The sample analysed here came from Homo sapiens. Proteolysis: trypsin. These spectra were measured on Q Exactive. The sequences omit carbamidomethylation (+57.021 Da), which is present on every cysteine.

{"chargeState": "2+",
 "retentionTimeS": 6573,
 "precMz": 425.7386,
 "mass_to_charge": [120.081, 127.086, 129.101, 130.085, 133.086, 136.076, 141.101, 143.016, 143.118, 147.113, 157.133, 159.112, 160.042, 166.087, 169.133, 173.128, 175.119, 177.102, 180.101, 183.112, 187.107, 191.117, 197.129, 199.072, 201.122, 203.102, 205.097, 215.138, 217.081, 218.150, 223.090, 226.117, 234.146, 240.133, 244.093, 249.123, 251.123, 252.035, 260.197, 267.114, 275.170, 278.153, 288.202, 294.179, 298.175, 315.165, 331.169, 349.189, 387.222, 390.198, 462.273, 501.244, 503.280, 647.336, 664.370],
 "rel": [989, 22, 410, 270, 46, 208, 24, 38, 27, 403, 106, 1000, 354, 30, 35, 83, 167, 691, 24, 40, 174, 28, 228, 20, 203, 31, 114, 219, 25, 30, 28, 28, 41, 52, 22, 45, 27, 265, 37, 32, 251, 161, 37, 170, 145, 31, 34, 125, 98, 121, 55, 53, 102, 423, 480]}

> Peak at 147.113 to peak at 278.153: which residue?
The step is 131.040; methionine (M) has residue mass 131.040 and matches it.

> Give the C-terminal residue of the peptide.
K, lysine.

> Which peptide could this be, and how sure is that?
1. SVTTLAMK [95%]

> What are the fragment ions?
y1-H2O at 129.101, y1-NH3 at 130.085, y1 at 147.113, a2 at 159.112, b2 at 187.107, y2 at 278.153, y3 at 349.189, int TTLA at 387.222, y4 at 462.273, y6-NH3 at 647.336, y6 at 664.370

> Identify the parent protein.
Protein-arginine deiminase type-4 (PADI4, Q9UM07), residues 322 to 329.

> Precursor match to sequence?
Using the theoretical m/z of 425.7388, one obtains an error of -0.4 ppm.

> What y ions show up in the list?
y1, y2, y3, y4 and y6.